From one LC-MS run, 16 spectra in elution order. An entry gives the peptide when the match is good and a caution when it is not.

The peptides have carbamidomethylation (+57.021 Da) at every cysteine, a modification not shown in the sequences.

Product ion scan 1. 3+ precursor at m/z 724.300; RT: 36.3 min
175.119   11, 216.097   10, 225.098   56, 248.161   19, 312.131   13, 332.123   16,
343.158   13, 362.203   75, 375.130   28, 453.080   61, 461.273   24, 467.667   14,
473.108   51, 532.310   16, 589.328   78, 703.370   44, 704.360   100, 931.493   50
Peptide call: unknown

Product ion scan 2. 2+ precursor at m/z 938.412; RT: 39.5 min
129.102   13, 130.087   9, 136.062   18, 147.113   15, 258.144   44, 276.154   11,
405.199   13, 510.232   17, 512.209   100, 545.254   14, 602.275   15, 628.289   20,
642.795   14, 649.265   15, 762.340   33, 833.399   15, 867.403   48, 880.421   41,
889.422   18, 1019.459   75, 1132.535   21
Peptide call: [Gln->pyro-Glu]-QREDHIAGEITS[Phospho]AEEK
Estimated confidence: leaning, 65%
Lower-ranked matches: [Gln->pyro-Glu]-QREDHIAGEIT[Phospho]SAEEK (doubtful, 30%)
The doubt is over which residue is modified.
Interpreted peaks under the best match: {"y1-H2O": 129.102, "y1-NH3": 130.087, "y1": 147.113, "y2-H2O": 258.144, "y2": 276.154, "y3": 405.199, "b9(2+)": 510.232, "b4": 512.209, "y5-H3PO4": 545.254, "b5": 649.265, "b6": 762.340, "b7": 833.399, "precursor-H3PO4(2+)": 889.422, "b9": 1019.459, "b10": 1132.535}

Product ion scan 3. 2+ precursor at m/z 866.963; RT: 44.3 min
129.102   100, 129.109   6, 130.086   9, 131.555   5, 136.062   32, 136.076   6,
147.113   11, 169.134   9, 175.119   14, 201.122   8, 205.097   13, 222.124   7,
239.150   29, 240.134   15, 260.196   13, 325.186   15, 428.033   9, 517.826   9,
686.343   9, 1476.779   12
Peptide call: KQPVQSNTTNFDILK
Estimated confidence: tentative, 60%
Lower-ranked matches: nothing close
Interpreted peaks: {"y1-H2O": 129.102, "y1-NH3": 130.086, "y1": 147.113, "b2-H2O": 239.150, "b2-NH3": 240.134, "y2": 260.196, "internal QPV": 325.186, "y13": 1476.779}

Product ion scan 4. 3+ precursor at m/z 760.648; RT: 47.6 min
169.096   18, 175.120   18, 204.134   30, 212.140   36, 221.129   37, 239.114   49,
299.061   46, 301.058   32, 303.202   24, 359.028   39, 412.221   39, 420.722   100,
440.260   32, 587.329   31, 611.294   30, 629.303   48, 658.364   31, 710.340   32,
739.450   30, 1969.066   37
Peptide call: HTFSGVAS[Phospho]VES[Phospho]SSGEAFHVGK
Estimated confidence: doubtful, 15%
Lower-ranked matches: HTFSGVAS[Phospho]VESSS[Phospho]GEAFHVGK (doubtful, 15%); HTFSGVASVES[Phospho]SS[Phospho]GEAFHVGK (doubtful, 15%); HTFSGVASVES[Phospho]S[Phospho]SGEAFHVGK (doubtful, 15%)
The doubt is over which residue is modified.
Interpreted peaks under the best match: {"y2": 204.134, "b2": 239.114, "y3": 303.202, "y4": 440.260, "y5": 587.329, "b6-H2O": 611.294, "b6": 629.303, "y6": 658.364}

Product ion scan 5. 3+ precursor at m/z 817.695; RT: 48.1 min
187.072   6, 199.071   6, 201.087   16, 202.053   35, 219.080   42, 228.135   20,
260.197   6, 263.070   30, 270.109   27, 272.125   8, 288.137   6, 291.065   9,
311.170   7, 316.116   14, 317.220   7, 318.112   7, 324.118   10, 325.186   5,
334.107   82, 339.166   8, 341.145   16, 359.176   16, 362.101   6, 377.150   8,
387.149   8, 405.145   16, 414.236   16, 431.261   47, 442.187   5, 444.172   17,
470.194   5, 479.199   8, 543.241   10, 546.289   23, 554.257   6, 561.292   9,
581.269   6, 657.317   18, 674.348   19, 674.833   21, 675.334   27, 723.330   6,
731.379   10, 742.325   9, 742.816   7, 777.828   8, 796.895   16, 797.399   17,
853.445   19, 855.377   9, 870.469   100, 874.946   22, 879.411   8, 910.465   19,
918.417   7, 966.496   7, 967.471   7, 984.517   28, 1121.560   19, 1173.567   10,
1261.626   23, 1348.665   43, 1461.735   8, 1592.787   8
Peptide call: AM[Oxidation]DAEAGVMISAS[Phospho]HNPVQDNGIK
Estimated confidence: leaning, 75%
Lower-ranked matches: AM[Oxidation]DAEAGVMIS[Phospho]ASHNPVQDNGIK (doubtful, 25%)
The doubt is over which residue is modified.
Interpreted peaks under the best match: {"internal DA": 187.072, "internal AE": 201.087, "b2": 219.080, "internal VQ": 228.135, "y2": 260.197, "internal M[Oxidation]D": 263.070, "b3-CH4SO": 270.109, "internal AEA": 272.125, "internal GVM": 288.137, "internal NPV": 311.170, "internal DAE": 316.116, "y3": 317.220, "internal PVQ": 325.186, "b3": 334.107, "b4-CH4SO": 341.145, "internal AGVM": 359.176, "a4": 377.150, "internal DAEA": 387.149, "b4": 405.145, "y4-NH3": 414.236, "y4": 431.261, "y5": 546.289, "internal PVQDN": 554.257, "y10(2+)": 561.292, "y6-NH3": 657.317, "y6": 674.348, "y13-H3PO4(2+)": 674.833, "y13-H3PO4(2+) M+1": 675.334, "y14-H3PO4(2+)": 731.379, "b15-H3PO4(2+)": 742.325, "y15-H3PO4(2+)": 796.895, "y15-H3PO4(2+) M+1": 797.399, "y8-NH3": 853.445, "y8": 870.469, "y17-H3PO4(2+)": 874.946, "y18-H3PO4(2+)": 910.465, "y9-H2O": 966.496, "y9": 984.517, "y10": 1121.560, "y12-H3PO4": 1261.626, "y13-H3PO4": 1348.665, "y14-H3PO4": 1461.735, "y15-H3PO4": 1592.787}

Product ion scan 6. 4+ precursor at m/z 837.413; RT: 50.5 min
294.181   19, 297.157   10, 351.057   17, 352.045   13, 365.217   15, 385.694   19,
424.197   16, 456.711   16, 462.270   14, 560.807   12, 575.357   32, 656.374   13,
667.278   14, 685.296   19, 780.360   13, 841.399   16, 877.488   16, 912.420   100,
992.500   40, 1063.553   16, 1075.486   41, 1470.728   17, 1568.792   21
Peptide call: AQSHSSSINYFGSANKVVYEGKDSTNPLAFK
Estimated confidence: fairly confident, 90%
Lower-ranked matches: nothing close
Interpreted peaks: {"y2": 294.181, "y3": 365.217, "b4": 424.197, "b9(2+)": 456.711, "y10(2+)": 560.807, "y5": 575.357, "b7-H2O": 667.278, "b7": 685.296, "b8-H2O": 780.360, "y8": 877.488, "b9": 912.420, "y9": 992.500, "b10": 1075.486, "y14": 1568.792}

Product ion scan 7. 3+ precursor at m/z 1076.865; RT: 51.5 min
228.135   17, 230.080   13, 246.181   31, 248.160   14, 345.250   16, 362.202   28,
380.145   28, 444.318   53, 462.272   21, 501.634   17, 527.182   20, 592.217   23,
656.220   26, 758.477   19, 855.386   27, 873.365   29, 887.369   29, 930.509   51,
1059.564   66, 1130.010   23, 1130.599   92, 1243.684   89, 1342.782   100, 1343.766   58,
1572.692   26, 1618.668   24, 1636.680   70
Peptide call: TDYM[Oxidation]EPVTHTESGTAHIVLAEGDNSIVVVK
Estimated confidence: fairly confident, 90%
Lower-ranked matches: nothing close
Interpreted peaks: {"y2": 246.181, "y3": 345.250, "b3": 380.145, "y4": 444.318, "b4": 527.182, "b5": 656.220, "y7": 758.477, "b16(2+)": 887.369, "y10": 1059.564, "y11": 1130.599, "y12": 1243.684, "b15-H2O": 1618.668, "b15": 1636.680}

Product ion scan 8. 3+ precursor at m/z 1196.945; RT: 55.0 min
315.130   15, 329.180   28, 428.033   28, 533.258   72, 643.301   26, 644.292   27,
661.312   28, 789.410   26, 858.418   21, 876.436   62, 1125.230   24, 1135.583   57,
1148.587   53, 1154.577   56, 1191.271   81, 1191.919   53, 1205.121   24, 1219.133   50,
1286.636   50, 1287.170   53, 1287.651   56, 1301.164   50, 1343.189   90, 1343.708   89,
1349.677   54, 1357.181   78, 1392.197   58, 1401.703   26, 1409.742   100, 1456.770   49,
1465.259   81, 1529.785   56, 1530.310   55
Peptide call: unassigned

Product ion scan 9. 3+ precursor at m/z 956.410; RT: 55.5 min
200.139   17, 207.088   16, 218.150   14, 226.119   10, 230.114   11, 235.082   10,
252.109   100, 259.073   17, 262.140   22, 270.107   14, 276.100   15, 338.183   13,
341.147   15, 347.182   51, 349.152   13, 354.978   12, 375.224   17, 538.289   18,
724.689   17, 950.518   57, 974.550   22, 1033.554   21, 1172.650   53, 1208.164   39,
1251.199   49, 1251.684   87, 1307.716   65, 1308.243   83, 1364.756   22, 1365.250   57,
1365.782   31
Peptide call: unknown

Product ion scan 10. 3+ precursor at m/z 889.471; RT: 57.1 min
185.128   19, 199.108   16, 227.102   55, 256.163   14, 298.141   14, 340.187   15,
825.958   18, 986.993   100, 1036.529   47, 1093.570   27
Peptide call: ALAPEIVGEEHYAVAREVQSTLQR
Estimated confidence: tentative, 60%
Lower-ranked matches: nothing close
Interpreted peaks: {"b2": 185.128, "internal PE-CO": 199.108, "internal PE": 227.102, "b3": 256.163, "internal APE": 298.141, "internal PEI": 340.187, "y17(2+)": 986.993, "y18(2+)": 1036.529}

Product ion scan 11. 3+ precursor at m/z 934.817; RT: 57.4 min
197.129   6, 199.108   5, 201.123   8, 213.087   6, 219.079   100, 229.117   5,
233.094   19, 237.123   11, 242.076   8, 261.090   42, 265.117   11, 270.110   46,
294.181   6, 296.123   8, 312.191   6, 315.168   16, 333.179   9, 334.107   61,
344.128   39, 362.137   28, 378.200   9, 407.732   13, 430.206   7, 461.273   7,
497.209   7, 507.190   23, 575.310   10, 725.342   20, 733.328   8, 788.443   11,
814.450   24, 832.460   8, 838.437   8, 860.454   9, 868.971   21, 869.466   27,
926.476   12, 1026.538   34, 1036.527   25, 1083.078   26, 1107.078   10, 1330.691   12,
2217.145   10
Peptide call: METYILSLDQGTTSSRAILFNKEGK
Estimated confidence: fairly confident, 90%
Lower-ranked matches: nothing close
Interpreted peaks: {"a2": 233.094, "b2": 261.090, "y3-H2O": 315.168, "y3": 333.179, "b3-H2O": 344.128, "b3": 362.137, "internal TYI": 378.200, "y4": 461.273, "b4-H2O": 507.190, "y5": 575.310, "y16-NH3(2+)": 860.454, "y16(2+)": 868.971, "y16(2+) M+1": 869.466, "y17(2+)": 926.476, "y19(2+)": 1026.538, "y20(2+)": 1083.078}

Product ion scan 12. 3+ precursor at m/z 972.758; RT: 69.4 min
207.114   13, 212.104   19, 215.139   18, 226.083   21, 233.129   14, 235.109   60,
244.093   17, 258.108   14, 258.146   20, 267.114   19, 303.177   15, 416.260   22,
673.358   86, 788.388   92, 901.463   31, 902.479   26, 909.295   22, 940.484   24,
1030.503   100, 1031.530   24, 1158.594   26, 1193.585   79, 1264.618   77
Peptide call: unassigned

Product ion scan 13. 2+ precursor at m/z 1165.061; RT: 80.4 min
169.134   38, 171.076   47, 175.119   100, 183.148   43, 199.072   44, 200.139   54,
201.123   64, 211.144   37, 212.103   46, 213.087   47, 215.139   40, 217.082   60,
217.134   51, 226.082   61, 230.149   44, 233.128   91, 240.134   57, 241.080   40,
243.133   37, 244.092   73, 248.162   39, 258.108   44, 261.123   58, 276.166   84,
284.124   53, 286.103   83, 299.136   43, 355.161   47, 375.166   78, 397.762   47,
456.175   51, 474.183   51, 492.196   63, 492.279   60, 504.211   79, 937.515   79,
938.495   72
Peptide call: none found

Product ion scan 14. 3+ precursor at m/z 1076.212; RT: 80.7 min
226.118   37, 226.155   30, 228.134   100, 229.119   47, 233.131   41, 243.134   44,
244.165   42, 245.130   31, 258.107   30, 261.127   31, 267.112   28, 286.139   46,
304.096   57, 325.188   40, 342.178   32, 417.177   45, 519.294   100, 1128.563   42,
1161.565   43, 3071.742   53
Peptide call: unknown

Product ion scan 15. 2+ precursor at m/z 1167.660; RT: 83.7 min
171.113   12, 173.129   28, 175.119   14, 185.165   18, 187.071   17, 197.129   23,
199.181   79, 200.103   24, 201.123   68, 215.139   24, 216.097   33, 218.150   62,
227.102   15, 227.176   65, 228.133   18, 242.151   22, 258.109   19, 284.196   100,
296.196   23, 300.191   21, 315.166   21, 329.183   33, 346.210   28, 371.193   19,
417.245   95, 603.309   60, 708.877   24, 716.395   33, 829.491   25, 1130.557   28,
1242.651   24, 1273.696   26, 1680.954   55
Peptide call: no confident match

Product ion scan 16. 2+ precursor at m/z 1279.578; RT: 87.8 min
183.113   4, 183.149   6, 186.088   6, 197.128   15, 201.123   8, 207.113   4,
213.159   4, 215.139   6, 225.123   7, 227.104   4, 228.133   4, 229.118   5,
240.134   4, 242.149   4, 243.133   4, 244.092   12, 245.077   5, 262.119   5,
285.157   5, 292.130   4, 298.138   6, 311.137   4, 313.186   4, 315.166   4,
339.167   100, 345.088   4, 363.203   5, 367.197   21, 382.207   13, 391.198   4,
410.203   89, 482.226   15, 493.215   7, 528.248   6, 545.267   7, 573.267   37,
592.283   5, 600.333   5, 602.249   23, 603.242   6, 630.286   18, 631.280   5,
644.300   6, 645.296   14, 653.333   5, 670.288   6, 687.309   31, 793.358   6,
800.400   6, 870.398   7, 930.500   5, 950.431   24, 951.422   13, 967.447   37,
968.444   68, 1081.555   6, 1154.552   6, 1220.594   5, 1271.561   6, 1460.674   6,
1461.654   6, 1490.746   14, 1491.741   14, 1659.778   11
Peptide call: not identified

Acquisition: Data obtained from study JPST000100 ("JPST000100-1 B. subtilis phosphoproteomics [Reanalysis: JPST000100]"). Source species: Bacillus subtilis. enzyme=trypsin. The mass spectrometer used for acquisition was TripleTOF 5600.